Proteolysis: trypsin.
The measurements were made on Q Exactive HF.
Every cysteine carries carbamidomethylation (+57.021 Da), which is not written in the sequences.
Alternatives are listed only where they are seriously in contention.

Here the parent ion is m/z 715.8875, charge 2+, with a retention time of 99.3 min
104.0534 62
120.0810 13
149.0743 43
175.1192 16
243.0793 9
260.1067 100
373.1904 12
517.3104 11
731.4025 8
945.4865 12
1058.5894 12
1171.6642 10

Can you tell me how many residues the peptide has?
Number of residues: 13.

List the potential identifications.
* MQILDVVDAASLR (99%)

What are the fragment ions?
immonium M: 104.0534
y1: 175.1192
b2-NH3: 243.0793
b2: 260.1067
b3: 373.1904
y5: 517.3104
y7: 731.4025
y9: 945.4865
y10: 1058.5894
y11: 1171.6642

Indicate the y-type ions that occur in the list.
y1, y5, y7, y9, y10 and y11.